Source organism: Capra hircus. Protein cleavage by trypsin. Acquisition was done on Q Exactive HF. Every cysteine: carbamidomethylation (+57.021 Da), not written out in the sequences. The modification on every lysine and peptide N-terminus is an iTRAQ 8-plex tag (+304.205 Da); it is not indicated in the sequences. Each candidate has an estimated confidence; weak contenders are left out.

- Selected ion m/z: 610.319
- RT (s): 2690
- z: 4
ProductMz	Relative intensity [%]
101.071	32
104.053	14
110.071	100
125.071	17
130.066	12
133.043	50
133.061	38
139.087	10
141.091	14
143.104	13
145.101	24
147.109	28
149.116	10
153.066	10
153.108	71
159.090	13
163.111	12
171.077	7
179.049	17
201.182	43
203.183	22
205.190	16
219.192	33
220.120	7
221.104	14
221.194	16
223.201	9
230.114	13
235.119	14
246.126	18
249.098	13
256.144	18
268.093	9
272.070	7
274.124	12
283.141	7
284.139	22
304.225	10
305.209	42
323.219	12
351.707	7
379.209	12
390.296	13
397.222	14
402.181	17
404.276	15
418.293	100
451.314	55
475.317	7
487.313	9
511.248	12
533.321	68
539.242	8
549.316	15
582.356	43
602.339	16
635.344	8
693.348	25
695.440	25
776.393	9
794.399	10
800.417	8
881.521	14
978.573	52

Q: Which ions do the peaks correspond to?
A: 101.071 is imm. Q | 104.053 is imm. M | 110.071 is imm. H | 133.043 is imm. C(cam) | 159.090 is imm. W | 305.209 is cleaved tag | 379.209 is internal LQH | 390.296 is a(1) | 397.222 is internal PWL | 402.181 is internal QCL | 418.293 is b(1) | 451.314 is y(1) | 533.321 is b(2) | 582.356 is y(2) | 693.348 is b(3) | 695.440 is y(3) | 776.393 is b(4)-H2O | 794.399 is b(4) | 881.521 is y(4) | 978.573 is y(5)

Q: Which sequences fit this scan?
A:
1. LN[Deamidated]CTQCLQHPWLMK, 99%

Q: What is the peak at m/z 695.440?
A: You are looking at y(3) at m/z 695.440, which corresponds to the last 3 residues (LMK), charge 1+.

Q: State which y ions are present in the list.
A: y1, y2, y3, y4 and y5.

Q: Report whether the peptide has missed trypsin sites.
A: No site was missed.

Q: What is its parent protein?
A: Myosin light chain kinase, smooth muscle (MYLK, A0A452ET89), residues 1679 to 1692.